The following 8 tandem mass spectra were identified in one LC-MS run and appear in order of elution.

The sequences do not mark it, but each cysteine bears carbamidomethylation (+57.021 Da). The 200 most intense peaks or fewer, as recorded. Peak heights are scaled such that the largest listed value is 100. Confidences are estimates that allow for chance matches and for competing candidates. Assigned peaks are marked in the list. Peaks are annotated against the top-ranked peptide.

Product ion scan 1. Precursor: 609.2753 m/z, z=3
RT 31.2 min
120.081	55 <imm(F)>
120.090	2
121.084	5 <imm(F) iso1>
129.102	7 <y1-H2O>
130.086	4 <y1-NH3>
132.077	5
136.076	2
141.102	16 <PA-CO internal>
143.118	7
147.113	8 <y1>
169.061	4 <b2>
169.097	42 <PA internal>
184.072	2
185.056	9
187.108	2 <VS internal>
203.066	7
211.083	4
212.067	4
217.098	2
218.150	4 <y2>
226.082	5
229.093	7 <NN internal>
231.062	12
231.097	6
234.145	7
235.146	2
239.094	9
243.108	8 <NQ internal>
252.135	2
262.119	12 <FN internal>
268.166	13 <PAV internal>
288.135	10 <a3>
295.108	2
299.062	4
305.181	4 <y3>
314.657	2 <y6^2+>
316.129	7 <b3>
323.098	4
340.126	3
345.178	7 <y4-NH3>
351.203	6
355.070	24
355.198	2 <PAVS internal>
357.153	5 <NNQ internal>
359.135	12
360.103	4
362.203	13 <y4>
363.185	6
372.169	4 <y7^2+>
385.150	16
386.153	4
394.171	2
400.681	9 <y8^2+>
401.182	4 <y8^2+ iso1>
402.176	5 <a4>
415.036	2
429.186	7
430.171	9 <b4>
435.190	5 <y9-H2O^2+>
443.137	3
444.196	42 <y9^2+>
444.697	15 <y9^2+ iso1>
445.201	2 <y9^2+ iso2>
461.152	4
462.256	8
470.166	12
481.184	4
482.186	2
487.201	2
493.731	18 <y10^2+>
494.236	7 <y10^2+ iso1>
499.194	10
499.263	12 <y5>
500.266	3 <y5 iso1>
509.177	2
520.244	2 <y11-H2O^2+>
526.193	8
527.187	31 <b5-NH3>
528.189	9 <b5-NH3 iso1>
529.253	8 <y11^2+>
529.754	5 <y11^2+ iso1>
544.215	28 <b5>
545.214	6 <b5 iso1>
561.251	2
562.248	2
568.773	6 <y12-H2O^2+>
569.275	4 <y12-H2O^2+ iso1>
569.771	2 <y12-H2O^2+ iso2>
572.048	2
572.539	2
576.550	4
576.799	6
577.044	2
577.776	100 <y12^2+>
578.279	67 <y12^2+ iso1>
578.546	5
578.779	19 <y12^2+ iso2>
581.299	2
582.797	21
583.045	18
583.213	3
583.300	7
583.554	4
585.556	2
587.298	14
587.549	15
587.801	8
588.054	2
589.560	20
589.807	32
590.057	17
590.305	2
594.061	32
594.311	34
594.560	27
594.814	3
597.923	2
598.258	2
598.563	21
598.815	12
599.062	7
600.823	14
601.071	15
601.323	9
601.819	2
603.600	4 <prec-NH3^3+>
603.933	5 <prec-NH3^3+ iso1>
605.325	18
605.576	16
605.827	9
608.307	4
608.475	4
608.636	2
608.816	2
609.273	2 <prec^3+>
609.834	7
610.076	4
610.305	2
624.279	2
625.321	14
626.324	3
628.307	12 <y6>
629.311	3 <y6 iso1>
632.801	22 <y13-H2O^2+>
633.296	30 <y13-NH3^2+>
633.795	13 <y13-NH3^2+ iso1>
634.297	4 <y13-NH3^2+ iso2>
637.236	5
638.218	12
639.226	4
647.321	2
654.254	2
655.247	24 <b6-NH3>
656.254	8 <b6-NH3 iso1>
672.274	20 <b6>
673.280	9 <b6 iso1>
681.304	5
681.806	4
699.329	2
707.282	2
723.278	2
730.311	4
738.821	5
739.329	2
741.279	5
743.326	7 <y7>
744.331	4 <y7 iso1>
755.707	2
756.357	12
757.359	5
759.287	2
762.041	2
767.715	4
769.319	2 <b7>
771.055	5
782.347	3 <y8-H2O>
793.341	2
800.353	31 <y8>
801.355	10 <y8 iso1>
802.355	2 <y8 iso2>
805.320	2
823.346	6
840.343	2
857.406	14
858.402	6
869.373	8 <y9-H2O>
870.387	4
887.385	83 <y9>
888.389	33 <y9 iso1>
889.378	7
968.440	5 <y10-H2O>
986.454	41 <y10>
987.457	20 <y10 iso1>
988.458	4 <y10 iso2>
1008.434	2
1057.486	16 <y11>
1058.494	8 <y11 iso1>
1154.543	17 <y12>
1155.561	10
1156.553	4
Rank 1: (-17.03)-QGFNNQPAVSGDEHGSAK
Assignment confidence: almost certain, 99%
Calculated monoisotopic mass: 1824.8027 Da
Cleavages seen: 16 of 17
Protein's organism: Homo sapiens

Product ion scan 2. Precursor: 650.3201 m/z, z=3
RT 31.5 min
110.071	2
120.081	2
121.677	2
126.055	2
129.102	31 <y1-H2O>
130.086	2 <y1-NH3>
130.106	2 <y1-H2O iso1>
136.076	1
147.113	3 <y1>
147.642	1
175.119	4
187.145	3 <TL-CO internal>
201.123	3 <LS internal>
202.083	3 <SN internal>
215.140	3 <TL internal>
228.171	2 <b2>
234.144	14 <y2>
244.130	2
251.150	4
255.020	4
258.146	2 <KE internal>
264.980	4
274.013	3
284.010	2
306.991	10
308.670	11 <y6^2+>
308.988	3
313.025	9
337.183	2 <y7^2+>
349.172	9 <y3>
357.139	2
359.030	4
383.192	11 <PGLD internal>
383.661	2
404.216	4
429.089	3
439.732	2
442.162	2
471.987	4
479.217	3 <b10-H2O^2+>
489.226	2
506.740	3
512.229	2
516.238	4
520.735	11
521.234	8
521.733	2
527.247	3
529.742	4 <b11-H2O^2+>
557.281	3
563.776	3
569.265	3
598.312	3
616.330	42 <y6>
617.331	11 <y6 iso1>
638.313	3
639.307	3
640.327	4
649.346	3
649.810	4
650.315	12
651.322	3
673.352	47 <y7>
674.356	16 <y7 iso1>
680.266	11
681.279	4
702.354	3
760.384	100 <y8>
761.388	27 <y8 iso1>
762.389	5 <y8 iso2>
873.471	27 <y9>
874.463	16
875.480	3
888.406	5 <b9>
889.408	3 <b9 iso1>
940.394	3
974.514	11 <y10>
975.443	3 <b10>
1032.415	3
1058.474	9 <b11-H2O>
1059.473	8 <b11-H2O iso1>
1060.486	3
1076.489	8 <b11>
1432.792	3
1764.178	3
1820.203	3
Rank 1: VKEGN(+0.98)GTSNSTLSGPGLDSK
Assignment confidence: highly likely, 90%
Other possibilities: VKEGNGTSN(+0.98)STLSGPGLDSK (less likely, 10%)
The doubt is over which residue is modified.
Calculated monoisotopic mass: 1947.9385 Da
Cleavages seen: 10 of 19
Protein's organism: Homo sapiens

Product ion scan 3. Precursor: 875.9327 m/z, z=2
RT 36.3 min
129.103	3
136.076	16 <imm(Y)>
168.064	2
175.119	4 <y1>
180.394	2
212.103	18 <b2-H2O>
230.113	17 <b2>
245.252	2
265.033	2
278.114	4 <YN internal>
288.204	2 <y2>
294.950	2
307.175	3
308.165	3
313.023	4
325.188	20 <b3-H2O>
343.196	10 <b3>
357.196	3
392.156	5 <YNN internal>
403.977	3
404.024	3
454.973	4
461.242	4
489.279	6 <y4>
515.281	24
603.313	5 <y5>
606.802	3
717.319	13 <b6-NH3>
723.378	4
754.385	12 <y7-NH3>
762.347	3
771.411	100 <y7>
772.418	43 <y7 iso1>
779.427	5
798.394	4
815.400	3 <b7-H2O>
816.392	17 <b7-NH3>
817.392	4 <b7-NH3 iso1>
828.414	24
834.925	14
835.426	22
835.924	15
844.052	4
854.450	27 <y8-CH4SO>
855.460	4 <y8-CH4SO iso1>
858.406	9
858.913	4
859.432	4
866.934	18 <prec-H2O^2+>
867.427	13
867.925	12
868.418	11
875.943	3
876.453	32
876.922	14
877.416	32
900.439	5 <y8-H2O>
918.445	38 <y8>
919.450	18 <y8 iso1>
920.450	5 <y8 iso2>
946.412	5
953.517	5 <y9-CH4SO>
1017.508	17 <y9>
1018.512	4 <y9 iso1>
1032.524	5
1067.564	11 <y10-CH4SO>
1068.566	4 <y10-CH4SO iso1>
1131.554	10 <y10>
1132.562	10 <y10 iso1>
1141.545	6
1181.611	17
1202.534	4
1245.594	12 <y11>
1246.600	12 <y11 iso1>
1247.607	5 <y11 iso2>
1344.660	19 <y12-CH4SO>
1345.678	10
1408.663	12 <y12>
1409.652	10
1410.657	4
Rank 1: QTIYNNVM(+15.99)PANSNLR
Assignment confidence: almost certain, 99%
Calculated monoisotopic mass: 1749.8468 Da
Cleavages seen: 11 of 14
Protein's organism: Homo sapiens

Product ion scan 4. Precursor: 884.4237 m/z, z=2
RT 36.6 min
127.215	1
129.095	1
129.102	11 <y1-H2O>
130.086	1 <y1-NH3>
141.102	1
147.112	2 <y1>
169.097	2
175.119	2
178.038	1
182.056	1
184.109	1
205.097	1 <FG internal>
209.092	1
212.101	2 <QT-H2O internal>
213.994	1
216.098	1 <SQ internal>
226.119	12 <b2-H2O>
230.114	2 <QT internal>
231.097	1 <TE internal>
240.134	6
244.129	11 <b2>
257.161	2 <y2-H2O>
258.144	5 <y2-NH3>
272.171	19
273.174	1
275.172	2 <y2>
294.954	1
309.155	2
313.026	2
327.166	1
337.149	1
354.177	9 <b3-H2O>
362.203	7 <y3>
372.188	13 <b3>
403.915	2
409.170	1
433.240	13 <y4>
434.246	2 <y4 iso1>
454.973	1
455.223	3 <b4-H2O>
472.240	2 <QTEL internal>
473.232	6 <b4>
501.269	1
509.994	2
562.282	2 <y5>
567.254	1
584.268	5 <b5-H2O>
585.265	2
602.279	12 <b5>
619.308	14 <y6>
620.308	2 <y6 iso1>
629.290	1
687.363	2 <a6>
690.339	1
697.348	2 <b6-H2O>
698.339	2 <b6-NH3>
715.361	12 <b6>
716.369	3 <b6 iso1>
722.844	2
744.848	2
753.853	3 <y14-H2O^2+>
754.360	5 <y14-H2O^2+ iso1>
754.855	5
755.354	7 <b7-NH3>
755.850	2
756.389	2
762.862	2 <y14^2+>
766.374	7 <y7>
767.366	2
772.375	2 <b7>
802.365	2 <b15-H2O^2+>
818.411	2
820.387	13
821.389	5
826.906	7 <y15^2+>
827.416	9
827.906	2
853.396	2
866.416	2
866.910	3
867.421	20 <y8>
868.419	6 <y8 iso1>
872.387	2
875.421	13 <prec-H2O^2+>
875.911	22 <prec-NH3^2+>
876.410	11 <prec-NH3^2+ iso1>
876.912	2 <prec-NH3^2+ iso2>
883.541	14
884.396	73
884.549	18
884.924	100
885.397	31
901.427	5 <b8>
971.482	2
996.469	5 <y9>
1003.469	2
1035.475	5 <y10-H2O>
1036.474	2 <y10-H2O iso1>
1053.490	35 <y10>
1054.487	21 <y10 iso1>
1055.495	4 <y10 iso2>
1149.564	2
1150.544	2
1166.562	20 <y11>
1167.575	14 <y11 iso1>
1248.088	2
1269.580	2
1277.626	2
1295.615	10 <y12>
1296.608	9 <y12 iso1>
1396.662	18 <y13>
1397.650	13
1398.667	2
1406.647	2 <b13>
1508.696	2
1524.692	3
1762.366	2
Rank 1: DKQTELGETFGEASQK
Assignment confidence: almost certain, 99%
Calculated monoisotopic mass: 1766.8323 Da
Cleavages seen: 15 of 15
Protein's organism: Homo sapiens

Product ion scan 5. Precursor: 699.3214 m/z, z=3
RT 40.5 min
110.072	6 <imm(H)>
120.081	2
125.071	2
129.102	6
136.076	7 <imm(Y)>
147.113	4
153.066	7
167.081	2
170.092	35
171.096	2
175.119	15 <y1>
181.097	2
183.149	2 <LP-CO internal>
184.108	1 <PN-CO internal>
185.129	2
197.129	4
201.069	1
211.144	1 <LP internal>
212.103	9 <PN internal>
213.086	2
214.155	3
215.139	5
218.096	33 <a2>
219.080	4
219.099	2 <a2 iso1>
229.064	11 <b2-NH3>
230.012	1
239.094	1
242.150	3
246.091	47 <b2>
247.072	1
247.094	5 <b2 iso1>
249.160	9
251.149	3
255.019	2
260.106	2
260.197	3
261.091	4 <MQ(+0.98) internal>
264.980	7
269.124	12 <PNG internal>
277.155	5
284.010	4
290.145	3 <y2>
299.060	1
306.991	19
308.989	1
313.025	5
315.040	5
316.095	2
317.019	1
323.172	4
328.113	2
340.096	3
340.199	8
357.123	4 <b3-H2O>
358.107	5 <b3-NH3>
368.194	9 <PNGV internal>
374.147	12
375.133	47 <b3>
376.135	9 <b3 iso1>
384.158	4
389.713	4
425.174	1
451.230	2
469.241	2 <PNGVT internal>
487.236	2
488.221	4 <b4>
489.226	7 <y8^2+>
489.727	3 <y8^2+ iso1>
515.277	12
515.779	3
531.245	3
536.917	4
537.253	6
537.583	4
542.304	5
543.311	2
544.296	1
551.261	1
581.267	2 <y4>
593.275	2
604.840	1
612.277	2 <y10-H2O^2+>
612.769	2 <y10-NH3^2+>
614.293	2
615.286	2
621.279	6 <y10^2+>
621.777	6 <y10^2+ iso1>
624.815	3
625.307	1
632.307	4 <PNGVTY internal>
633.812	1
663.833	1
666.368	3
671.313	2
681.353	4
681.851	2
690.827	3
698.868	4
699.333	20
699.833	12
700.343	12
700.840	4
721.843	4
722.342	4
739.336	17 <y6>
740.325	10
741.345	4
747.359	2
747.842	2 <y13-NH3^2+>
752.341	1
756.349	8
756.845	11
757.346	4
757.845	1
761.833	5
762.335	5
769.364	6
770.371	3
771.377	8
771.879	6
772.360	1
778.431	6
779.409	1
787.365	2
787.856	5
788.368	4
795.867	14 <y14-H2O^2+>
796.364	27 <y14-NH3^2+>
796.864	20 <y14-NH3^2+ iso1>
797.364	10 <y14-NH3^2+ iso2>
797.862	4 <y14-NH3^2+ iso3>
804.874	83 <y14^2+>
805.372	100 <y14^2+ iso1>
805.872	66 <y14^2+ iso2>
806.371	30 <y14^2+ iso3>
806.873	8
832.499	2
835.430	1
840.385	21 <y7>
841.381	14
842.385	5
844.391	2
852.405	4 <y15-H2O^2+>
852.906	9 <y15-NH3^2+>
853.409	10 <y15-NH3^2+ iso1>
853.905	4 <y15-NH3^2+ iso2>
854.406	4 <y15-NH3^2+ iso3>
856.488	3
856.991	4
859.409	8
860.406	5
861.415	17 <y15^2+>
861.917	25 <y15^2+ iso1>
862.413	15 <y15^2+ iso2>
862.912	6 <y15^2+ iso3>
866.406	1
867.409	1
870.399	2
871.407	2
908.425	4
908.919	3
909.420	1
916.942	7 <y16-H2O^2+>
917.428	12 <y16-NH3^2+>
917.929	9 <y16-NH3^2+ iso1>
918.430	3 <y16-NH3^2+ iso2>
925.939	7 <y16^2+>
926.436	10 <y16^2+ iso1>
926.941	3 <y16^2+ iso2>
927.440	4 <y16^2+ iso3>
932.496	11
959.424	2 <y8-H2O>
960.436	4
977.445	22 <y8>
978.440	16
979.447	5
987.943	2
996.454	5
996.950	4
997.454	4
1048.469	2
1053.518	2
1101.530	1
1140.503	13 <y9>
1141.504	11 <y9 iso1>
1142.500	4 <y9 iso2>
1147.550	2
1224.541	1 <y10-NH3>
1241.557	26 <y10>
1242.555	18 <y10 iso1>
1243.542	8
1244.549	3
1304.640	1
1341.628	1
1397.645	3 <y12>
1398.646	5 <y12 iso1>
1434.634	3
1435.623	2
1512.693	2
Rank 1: NMQ(+0.98)LPNGVTYHTGTYQDR
Assignment confidence: almost certain, 99%
Calculated monoisotopic mass: 2094.9429 Da
Cleavages seen: 12 of 17
Protein's organism: Homo sapiens

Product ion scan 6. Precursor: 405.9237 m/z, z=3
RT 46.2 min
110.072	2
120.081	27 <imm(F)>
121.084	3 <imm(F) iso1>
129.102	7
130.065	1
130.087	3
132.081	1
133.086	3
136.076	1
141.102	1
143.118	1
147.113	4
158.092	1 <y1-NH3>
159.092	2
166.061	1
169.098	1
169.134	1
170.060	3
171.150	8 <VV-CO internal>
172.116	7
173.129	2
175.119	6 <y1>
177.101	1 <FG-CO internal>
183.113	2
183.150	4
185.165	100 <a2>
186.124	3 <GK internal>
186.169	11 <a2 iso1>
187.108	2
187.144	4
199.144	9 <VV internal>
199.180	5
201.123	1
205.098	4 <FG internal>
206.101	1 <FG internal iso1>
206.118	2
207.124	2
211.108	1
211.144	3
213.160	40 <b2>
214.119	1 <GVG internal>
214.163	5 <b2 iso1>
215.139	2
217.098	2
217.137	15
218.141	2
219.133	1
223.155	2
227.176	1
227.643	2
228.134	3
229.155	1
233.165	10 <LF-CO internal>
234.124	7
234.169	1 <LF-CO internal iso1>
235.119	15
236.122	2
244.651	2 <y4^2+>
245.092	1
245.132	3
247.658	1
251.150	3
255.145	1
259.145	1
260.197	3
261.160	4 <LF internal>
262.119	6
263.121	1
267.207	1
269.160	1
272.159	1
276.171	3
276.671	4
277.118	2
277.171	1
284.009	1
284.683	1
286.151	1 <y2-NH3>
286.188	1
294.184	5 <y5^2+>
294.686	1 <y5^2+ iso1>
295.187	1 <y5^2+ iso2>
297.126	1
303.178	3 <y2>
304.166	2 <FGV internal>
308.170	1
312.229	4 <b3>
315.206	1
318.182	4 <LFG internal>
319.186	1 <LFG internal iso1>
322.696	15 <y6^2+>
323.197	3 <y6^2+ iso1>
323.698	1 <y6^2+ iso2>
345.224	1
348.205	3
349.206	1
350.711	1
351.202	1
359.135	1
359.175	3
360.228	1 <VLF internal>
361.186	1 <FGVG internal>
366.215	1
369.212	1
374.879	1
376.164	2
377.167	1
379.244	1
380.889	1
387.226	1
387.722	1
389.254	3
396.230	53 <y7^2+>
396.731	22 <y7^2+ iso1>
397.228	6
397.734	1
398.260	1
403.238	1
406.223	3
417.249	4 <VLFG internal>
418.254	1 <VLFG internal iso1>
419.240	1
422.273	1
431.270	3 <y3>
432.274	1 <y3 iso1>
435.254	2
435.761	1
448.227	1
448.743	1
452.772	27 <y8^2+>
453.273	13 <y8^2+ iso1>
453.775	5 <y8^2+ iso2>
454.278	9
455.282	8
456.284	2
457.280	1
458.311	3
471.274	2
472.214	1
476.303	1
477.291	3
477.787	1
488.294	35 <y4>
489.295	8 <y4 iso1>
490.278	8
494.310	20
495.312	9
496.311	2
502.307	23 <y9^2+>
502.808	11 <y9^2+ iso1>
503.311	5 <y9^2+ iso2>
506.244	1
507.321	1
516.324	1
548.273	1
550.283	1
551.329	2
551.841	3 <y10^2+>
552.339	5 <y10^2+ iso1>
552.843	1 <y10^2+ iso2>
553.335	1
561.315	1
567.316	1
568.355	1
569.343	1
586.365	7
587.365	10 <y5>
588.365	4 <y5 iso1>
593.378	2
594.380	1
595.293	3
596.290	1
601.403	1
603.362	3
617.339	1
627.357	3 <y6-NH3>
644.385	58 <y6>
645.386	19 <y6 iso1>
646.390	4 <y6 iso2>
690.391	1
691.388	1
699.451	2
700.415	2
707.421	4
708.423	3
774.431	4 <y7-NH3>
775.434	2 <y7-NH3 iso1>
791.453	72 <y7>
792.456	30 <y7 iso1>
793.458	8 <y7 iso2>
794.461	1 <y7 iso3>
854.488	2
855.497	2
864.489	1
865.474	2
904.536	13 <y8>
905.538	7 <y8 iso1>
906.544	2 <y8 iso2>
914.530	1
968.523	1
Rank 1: LVVLFGVGKQR
Assignment confidence: almost certain, 99%
Calculated monoisotopic mass: 1214.7499 Da
Cleavages seen: 10 of 10
Protein's organism: Homo sapiens

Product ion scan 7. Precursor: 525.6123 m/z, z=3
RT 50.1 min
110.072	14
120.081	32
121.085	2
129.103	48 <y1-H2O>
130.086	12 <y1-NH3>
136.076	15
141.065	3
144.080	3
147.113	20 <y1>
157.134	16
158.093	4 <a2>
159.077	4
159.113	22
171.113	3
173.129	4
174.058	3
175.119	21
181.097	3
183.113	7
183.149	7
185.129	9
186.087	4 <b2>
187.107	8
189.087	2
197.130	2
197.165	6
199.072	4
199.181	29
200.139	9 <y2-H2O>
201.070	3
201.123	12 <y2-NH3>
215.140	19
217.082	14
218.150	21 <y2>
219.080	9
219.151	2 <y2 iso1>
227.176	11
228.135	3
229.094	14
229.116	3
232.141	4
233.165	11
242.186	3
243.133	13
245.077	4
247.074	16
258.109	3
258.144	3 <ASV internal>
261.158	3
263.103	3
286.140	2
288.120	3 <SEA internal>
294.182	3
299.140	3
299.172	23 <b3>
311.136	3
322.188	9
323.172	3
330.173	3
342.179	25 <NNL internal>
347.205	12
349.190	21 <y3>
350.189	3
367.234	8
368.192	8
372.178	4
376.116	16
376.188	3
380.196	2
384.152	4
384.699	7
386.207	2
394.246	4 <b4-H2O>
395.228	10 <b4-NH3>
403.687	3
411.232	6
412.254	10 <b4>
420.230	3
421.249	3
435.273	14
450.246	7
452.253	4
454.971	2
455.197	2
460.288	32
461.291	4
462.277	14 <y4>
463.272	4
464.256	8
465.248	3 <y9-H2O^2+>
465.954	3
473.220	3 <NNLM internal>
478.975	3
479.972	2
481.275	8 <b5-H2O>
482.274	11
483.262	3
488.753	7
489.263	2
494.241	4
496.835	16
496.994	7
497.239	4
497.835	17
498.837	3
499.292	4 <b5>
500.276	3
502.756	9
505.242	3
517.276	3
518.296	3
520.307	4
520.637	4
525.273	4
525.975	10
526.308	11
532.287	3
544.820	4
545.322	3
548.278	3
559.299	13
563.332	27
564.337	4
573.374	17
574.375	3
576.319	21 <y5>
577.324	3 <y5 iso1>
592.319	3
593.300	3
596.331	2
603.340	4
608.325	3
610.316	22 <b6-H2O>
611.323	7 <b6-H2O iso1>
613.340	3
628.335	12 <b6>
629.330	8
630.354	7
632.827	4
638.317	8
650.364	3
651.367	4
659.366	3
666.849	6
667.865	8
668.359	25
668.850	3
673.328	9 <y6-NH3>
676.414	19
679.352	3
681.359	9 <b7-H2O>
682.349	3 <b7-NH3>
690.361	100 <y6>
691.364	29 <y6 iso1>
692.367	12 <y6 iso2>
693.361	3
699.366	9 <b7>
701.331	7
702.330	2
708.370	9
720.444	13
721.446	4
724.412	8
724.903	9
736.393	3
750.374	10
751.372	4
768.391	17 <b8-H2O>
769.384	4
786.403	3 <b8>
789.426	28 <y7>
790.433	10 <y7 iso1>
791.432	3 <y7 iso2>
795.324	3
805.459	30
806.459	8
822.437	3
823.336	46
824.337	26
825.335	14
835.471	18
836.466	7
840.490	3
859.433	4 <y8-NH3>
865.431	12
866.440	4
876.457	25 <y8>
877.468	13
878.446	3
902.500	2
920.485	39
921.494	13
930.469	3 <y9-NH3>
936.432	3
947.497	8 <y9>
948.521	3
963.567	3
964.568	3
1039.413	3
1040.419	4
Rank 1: QGLLSEASVNNLMAK
Assignment confidence: almost certain, 99%
Calculated monoisotopic mass: 1573.8134 Da
Cleavages seen: 13 of 14
Protein's organism: Homo sapiens

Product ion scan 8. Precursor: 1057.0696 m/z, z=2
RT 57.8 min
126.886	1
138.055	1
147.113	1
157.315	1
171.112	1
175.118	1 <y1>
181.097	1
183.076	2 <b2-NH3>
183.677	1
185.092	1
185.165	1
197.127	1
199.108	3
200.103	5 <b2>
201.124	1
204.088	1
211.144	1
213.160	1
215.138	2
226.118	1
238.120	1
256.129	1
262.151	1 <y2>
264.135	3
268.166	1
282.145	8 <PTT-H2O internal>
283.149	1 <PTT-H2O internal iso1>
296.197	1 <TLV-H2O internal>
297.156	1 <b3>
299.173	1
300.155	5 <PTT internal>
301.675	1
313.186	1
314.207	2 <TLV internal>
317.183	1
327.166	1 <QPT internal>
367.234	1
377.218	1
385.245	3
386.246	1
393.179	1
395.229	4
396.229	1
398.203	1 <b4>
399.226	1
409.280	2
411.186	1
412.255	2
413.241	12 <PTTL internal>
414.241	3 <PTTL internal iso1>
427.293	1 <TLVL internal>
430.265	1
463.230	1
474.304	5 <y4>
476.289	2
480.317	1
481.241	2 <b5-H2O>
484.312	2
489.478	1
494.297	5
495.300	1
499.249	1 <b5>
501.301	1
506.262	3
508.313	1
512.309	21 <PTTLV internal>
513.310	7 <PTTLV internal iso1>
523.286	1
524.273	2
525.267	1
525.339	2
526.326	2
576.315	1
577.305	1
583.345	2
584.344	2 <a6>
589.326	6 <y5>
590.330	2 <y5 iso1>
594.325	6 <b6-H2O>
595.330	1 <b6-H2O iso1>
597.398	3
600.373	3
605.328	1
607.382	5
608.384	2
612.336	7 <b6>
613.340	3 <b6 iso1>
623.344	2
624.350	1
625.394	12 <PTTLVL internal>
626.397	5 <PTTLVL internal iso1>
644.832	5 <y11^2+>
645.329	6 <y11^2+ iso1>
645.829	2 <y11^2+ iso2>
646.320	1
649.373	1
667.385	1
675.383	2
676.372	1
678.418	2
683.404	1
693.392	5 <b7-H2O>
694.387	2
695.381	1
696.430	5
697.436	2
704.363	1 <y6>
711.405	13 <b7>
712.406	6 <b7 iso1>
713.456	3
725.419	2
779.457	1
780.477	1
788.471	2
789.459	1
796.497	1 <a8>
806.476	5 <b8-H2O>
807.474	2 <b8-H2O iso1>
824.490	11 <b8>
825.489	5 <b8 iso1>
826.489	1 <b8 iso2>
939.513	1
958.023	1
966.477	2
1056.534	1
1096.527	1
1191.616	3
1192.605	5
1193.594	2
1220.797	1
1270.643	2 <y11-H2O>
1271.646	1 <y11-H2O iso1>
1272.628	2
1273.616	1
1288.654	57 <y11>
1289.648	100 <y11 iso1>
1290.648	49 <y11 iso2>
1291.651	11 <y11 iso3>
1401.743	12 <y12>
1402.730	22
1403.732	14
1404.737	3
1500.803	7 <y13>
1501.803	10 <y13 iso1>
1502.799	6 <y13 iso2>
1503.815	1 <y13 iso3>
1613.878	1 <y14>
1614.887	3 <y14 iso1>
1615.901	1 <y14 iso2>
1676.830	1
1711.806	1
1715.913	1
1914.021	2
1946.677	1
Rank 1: AQPTTLVLPPQYVDDVISR selected as M+1
Assignment confidence: highly likely, 85%
Other possibilities: AQPTTLVLPPQ(+0.98)YVDDVISR (less likely, 5%)
The 1 Da shift has two readings: isotope or deamidation.
Calculated monoisotopic mass: 2111.1263 Da
Cleavages seen: 12 of 18
Protein's organism: Homo sapiens

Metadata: Sample: Homo sapiens. Peptides were generated by digestion with trypsin. Fragmentation type: HCD.